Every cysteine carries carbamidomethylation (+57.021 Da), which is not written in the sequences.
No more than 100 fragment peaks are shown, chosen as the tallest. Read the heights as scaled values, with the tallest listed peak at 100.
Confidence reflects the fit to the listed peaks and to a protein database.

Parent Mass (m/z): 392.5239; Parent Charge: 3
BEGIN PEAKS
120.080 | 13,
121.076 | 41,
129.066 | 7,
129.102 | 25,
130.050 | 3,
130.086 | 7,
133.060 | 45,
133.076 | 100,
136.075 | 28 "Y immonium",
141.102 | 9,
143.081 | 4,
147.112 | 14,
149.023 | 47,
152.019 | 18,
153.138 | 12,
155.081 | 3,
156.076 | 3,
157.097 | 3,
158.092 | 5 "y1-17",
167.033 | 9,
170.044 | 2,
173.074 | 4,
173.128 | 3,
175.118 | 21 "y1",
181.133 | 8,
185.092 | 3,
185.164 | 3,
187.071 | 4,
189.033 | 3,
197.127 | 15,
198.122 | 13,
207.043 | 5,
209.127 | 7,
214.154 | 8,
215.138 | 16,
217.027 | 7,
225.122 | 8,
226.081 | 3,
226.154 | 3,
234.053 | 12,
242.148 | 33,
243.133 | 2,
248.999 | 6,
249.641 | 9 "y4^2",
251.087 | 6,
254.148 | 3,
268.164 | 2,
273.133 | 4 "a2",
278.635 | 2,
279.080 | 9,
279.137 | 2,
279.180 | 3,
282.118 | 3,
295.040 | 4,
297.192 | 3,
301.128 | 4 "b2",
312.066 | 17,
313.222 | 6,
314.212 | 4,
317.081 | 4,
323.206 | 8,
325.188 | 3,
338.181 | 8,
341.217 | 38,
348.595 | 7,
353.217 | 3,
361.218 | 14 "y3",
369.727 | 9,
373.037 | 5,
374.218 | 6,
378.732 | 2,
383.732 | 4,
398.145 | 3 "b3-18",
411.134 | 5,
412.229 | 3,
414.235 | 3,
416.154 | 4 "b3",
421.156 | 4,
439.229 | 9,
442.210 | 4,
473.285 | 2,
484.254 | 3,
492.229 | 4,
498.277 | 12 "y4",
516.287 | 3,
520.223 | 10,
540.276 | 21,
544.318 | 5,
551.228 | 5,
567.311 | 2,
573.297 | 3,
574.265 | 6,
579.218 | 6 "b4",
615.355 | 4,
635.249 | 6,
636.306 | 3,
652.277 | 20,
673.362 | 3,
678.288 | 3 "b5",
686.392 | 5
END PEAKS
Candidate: HYDYVHSVR (tentative, 60%)
Precursor neutral mass: 1174.550 Da

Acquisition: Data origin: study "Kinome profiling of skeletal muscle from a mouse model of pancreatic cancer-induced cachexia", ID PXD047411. The sample was sourced from Mus musculus. The sample: strain: C57BL/6J; material: quadriceps muscle; extract: multiplexed kinase inhibitor bead enrichment. Cleaved with trypsin. Instrument: Q Exactive HF, HCD.